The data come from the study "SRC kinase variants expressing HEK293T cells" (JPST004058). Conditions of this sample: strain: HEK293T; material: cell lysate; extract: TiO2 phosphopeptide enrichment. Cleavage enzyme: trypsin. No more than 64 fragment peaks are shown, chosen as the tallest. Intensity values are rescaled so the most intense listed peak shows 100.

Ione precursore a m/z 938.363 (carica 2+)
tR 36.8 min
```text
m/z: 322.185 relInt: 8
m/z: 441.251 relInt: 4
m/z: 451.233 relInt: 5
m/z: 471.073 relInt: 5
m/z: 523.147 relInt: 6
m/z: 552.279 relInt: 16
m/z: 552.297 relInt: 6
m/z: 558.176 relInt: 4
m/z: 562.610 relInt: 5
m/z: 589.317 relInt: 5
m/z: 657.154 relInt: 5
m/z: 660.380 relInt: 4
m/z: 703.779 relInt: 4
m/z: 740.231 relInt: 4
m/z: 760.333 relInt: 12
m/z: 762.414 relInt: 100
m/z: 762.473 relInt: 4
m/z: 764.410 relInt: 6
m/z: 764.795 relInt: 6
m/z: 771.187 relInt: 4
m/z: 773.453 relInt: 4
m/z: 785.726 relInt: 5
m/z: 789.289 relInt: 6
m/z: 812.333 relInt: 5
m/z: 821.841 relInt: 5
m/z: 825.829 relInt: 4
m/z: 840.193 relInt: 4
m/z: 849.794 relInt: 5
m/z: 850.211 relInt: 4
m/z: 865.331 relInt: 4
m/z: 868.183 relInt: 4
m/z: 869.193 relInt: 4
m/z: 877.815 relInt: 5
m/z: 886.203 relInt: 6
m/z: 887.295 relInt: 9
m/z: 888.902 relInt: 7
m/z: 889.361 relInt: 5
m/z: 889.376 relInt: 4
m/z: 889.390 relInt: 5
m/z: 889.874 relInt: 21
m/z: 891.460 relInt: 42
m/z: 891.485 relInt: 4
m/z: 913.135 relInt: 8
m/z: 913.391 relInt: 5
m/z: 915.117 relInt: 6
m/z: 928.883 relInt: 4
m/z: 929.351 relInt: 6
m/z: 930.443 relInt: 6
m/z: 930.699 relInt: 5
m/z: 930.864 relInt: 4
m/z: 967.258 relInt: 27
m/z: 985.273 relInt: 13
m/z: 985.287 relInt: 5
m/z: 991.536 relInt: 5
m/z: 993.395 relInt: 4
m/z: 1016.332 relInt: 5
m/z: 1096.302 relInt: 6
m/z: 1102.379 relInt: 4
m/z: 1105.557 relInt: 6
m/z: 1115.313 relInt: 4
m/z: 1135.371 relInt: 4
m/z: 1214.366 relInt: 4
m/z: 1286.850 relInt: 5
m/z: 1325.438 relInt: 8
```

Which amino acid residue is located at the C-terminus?
Arginine (R).

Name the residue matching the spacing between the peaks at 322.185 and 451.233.
Taking the difference yields 129.048, in agreement with glutamate (E), residue mass 129.043.

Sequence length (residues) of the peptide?
15 residues long.

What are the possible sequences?
EEDS[+79.9663]DDDVEPITEFR
Probability correct: 99%

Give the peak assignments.
762.414 [y6], 891.460 [y7], 967.258 [b8-H2O], 552.279 [y4], 985.273 [b8], 760.333 [y13-H3PO4²⁺], 887.295 [b8-H3PO4], 322.185 [y2], 1096.302 [b9-H2O], 886.203 [b7], 929.351 [precursor-H2O²⁺], 1105.557 [y9], 1016.332 [b9-H3PO4], 451.233 [y3], 558.176 [b5-H3PO4], 865.331 [y14-NH3²⁺], 889.376 [precursor-H3PO4²⁺], 869.193 [b7-H2O iso1], 868.183 [b7-H2O]

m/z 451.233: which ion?
The ion at m/z 451.233 is y3, corresponding to the last 3 residues (EFR), charge 1+.